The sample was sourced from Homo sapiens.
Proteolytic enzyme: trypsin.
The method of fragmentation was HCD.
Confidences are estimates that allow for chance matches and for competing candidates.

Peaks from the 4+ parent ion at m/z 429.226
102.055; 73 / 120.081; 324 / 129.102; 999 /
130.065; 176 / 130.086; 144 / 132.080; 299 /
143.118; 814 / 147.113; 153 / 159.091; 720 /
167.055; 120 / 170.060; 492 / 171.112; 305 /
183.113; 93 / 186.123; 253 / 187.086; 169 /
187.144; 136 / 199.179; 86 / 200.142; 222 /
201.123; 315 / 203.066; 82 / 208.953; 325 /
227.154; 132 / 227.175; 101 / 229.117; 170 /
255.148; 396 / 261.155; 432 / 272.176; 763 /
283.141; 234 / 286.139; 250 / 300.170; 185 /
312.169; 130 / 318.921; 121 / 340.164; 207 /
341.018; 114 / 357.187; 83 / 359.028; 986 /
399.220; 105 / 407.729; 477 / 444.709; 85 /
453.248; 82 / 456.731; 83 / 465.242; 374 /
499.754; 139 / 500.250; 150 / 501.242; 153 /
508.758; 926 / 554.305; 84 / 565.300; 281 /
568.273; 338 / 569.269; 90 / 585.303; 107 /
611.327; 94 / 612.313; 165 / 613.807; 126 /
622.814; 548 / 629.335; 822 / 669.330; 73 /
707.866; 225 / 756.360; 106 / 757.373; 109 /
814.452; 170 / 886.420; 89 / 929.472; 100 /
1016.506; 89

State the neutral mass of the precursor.
1712.875 Da, from (m/z − 1.00728) × 4.

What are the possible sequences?
WIGLDLSN[+0.9840]GKPRDNK
Estimated confidence: 0.99

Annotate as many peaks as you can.
mz,ion
147.113,y1
261.155,y2
629.335,y5
814.452,y7
407.729,y7²⁺
929.472,y8
465.242,y8²⁺
1016.506,y9
508.758,y9²⁺
565.300,y10²⁺
622.814,y11²⁺
707.866,y13²⁺
300.170,b2
357.187,b3
585.303,b5
129.102,y1-H2O
130.086,y1-NH3
611.327,y5-H2O
612.313,y5-NH3
399.220,y7-NH3²⁺
456.731,y8-NH3²⁺
499.754,y9-H2O²⁺
500.250,y9-NH3²⁺
613.807,y11-H2O²⁺
272.176,a2
143.118,internal IG-CO
171.112,internal IG
183.113,internal LS-H2O
186.123,internal GK
201.123,internal LS
203.066,internal SN[+0.9840]
229.117,internal LD
286.139,internal GLD
159.091,immonium W